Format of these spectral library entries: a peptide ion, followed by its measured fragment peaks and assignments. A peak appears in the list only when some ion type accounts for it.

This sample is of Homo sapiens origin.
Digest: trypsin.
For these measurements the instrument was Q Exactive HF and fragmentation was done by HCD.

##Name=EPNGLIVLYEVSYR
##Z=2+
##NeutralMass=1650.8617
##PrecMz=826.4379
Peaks
136.076/0.09[Y immonium] 143.118/0.02[internal-GL-CO] 144.077/0.02[internal-NG-CO] 158.092/0.02[y1-NH3] 171.113/0.02[internal-GL] 172.072/0.12[internal-NG]
175.119/0.16[y1] 185.165/0.05[internal-IV-CO] 199.108/0.09[a2] 199.181/0.02[internal-LI-CO] 201.123/0.05[internal-EV-CO] 209.092/0.07[b2-H2O]
212.103/0.05[internal-PN] 213.160/0.04[internal-IV] 227.103/0.04[b2] 227.176/0.02[internal-LI] 229.119/0.02[internal-EV] 249.160/0.02[internal-LY-CO]
269.124/0.05[internal-PNG] 277.155/0.02[internal-LY] 284.197/0.02[internal-GLI] 285.156/0.10[internal-NGL] 293.113/0.03[internal-YE] 321.155/0.03[y2-NH3]
323.135/0.37[b3-H2O] 338.183/0.04[y2] 380.156/0.94[b4-H2O] 382.209/0.06[internal-PNGL] 398.167/0.04[b4] 406.198/0.03[internal-LYE]
408.187/0.04[y3-NH3] 425.214/0.11[y3] 483.256/0.08[a5] 493.240/0.43[b5-H2O] 505.263/0.03[internal-VLYE] 511.251/0.08[b5]
524.283/0.15[y4] 596.339/0.02[a6] 606.326/0.12[b6-H2O] 624.334/0.03[b6] 653.325/0.14[y5] 705.393/0.03[b7-H2O]
723.400/0.02[b7] 816.388/0.41[y6] 929.472/0.61[y7] 1028.541/1.00[y8] 1141.626/0.83[y9] 1254.718/0.09[y10]
1311.730/0.15[y11] 1425.771/0.08[y12]
Conf.: 99%

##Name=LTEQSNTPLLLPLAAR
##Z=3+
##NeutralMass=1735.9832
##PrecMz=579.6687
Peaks
158.092/0.02[y1-NH3] 175.119/0.11[y1] 183.149/0.13[internal-PL-CO] 187.144/0.04[a2] 197.129/0.03[b2-H2O] 199.181/0.03[internal-LL-CO]
211.144/0.10[internal-PL] 215.139/0.05[b2] 216.098/0.02[internal-QS] 227.176/0.02[internal-LL] 229.130/0.01[y2-NH3] 231.098/0.01[internal-TE]
240.098/0.03[internal-EQ-H2O] 246.156/0.02[y2] 258.109/0.02[internal-EQ] 264.169/0.25[y5++] 282.181/0.04[internal-PLA] 300.168/0.02[y3-NH3]
303.130/0.02[internal-SNT] 317.193/0.08[y3] 320.711/0.02[y6++] 324.228/0.04[internal-PLL] 326.170/0.01[b3-H2O] 353.219/0.02[internal-PLAA]
359.156/0.01[internal-TEQ] 425.276/0.01[internal-TPLL] 430.277/0.09[y4] 431.188/0.01[internal-QSNT] 472.240/0.02[b4] 510.303/0.04[y5-NH3]
527.330/1.00[y5] 541.262/0.01[b5-H2O] 559.272/0.01[b5] 640.414/0.20[y6] 673.316/0.02[b6] 753.498/0.18[y7]
756.352/0.09[b7-H2O] 774.362/0.11[b7] 853.403/0.01[b8-H2O] 854.392/0.01[b8-NH3] 866.581/0.05[y8] 871.415/0.02[b8]
963.635/0.09[y9] 966.489/0.05[b9-H2O] 967.478/0.05[b9-NH3] 984.500/0.08[b9] 1079.576/0.01[b10-H2O] 1080.567/0.02[b10-NH3]
1097.586/0.02[b10]
Conf.: 99%